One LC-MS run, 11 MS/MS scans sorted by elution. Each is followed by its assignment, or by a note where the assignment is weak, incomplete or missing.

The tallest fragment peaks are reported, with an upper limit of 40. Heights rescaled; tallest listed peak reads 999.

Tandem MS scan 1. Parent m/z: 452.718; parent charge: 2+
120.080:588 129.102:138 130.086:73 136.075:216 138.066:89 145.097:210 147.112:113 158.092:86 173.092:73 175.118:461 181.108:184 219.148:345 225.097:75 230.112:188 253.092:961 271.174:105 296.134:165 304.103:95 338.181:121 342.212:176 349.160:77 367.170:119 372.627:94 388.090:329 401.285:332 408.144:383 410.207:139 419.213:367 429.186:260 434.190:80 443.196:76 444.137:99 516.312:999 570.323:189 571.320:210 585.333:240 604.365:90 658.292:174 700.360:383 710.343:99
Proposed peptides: {"VFYQHPN": 0.50}
Identified fragments: 120.080: imm(F), 136.075: imm(Y), 219.148: a2+, 230.112: y2+, 349.160: y3-H2O+, 367.170: y3+, 410.207: b3+, 658.292: y5+

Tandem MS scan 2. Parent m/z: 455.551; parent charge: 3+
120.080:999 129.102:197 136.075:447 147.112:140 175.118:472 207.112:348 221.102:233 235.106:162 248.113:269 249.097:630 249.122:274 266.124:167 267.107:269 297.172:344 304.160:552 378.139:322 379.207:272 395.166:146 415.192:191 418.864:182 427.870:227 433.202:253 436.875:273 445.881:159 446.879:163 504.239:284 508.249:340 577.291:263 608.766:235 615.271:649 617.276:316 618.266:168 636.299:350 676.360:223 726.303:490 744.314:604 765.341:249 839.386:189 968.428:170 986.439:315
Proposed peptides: unidentified

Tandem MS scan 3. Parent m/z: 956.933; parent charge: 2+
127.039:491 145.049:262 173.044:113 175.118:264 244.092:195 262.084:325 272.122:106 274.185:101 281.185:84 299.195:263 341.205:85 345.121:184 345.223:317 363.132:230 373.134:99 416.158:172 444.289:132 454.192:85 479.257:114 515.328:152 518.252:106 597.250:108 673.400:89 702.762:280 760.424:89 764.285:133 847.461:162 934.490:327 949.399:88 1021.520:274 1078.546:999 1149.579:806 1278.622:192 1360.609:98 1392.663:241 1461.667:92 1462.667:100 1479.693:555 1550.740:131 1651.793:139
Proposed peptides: {"TC[Carbamidomethyl]TASNEAGSSSSSAAVAVR": 0.99}
Identified fragments: 175.118: y1+, 244.092: int NE, 262.084: b2+, 274.185: y2+, 345.121: b3-H2O+, 345.223: y3+, 363.132: b3+, 416.158: b4-H2O+, 444.289: y4+, 515.328: y5+, 673.400: y7+, 760.424: y8+, 764.285: b7+, 847.461: y9+, 934.490: y10+, 1021.520: y11+, 1078.546: y12+, 1149.579: y13+, 1278.622: y14+, 1392.663: y15+, 1462.667: y16-NH3+, 1479.693: y16+, 1550.740: y17+, 1651.793: y18+

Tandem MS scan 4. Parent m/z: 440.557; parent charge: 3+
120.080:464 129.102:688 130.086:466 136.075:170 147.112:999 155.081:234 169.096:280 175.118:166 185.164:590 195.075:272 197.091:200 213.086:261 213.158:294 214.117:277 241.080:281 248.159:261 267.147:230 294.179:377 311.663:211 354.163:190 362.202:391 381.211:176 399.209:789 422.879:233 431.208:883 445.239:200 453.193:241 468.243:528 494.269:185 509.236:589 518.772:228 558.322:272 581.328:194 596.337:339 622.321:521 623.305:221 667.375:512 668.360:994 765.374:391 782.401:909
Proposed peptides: {"PGEPENLHIADK": 0.55}
Identified fragments: 129.102: y1-H2O+, 130.086: y1-NH3+, 147.112: y1+, 155.081: b2+, 518.772: y9++

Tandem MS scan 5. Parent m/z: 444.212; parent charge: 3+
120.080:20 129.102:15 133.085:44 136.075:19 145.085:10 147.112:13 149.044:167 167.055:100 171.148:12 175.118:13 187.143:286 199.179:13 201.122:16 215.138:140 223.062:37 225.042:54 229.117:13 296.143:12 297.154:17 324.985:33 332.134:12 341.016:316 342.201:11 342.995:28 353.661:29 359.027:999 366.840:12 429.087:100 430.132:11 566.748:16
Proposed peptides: no confident match

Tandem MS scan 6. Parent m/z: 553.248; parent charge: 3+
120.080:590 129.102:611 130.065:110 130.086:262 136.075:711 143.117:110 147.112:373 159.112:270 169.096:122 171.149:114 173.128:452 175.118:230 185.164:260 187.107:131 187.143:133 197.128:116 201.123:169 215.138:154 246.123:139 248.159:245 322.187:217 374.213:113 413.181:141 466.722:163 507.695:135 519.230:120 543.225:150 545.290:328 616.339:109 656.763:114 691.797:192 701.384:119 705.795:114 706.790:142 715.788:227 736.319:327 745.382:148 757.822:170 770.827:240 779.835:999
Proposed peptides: {"VSGENEFGVGVPAETK with a calcium ion in place of two protons (+37.947 Da); the site is not settled": 0.40}
Identified fragments: 120.080: imm(F), 129.102: y1-H2O+, 130.086: y1-NH3+, 147.112: y1+, 159.112: a2+, 169.096: b2-H2O+, 187.107: b2+, 197.128: int VP, 248.159: y2+, 545.290: y5+, 701.384: y7+, 736.319: y14++, 770.827: y15-H2O++, 779.835: y15++

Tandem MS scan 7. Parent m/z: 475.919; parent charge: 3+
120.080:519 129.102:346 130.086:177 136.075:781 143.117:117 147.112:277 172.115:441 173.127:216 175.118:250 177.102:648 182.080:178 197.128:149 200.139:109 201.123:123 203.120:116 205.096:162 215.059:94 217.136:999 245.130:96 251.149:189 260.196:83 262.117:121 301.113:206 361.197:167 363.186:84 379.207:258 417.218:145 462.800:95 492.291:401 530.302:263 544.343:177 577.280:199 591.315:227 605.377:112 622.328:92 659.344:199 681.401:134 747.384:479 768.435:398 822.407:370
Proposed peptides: {"MIADNISHGLNLK": 0.99}
Identified fragments: 129.102: y1-H2O+, 130.086: y1-NH3+, 147.112: y1+, 217.136: a2+, 245.130: b2+, 260.196: y2+, 301.113: int ADN, 544.343: y5+, 591.315: y11++, 681.401: y6+, 768.435: y7+

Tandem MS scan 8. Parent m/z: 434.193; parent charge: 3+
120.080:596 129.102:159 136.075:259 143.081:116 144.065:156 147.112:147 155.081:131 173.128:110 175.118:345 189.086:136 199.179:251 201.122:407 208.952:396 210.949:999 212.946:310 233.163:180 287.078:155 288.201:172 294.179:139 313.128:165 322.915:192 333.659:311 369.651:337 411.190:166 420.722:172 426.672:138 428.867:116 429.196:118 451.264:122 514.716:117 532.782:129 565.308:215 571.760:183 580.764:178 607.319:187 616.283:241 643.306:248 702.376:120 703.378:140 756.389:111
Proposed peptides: unassigned

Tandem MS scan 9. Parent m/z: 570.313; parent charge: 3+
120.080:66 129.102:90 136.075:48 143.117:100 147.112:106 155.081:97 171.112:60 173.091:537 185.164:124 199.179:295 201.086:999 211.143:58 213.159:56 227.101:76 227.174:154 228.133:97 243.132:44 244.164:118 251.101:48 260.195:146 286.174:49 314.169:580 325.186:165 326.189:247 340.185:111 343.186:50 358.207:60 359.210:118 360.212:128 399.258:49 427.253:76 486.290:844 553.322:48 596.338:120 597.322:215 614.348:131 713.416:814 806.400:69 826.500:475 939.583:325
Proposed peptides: no reliable match

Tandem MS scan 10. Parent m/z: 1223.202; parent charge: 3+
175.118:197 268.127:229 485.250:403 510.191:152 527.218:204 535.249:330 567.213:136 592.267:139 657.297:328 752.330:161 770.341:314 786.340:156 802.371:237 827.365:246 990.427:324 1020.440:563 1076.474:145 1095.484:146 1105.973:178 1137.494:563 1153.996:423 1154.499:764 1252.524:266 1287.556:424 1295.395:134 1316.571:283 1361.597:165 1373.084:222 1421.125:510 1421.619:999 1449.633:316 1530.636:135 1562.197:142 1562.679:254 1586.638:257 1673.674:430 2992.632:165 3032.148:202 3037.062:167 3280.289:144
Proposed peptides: {"GSQGSQGPAGPP[Oxidation]GPP[Oxidation]GPP[Oxidation]GPP[Oxidation]GVSGGGYDFGFEGDFYR": 0.30}
Identified fragments: 175.118: y1+, 268.127: int GPP[Oxidation], 485.250: y3+, 527.218: b6-H2O+, 535.249: int PP[Oxidation]GPP[Oxidation]G, 657.297: y5+, 752.330: b9-H2O+, 770.341: b9+, 786.340: y6+, 827.365: b10+, 990.427: y8+, 1020.440: y19++, 1076.474: b13-H2O+, 1137.494: y9+, 1153.996: y22++, 1154.499: y22++ 13C, 1252.524: y10+, 1287.556: y25++, 1361.597: b16+, 1421.125: y28++, 1421.619: y28++ 13C, 1449.633: y29++, 1562.197: y32++, 1586.638: y14+, 1673.674: y15+

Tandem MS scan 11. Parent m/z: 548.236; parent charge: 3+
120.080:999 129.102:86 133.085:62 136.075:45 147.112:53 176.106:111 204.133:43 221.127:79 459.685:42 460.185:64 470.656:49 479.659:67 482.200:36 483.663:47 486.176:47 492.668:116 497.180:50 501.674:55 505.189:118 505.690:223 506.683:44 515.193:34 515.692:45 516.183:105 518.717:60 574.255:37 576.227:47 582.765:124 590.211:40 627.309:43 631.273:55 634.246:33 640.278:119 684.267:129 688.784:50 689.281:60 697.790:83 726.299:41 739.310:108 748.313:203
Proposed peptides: {"FTDDYQLFEELGK + a potassium ion in place of a proton (+37.956 Da) (site open)": 0.90}
Identified fragments: 120.080: imm(F), 129.102: y1-H2O+, 136.075: imm(Y), 147.112: y1+, 204.133: y2+, 221.127: a2+, 574.255: y9-NH3++, 582.765: y9++, 631.273: y10-H2O++, 640.278: y10++, 688.784: y11-H2O++, 689.281: y11-NH3++, 697.790: y11++, 739.310: y12-H2O++, 748.313: y12++

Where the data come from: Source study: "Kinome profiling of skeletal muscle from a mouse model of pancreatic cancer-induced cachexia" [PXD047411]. Taxon: Mus musculus. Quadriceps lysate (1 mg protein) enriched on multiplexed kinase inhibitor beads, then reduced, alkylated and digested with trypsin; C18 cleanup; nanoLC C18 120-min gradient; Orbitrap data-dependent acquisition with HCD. Conditions of this sample: strain: C57BL/6J; material: quadriceps muscle; extract: multiplexed kinase inhibitor bead enrichment. Enzyme: trypsin. Fragmentation: HCD; instrument: Q Exactive HF.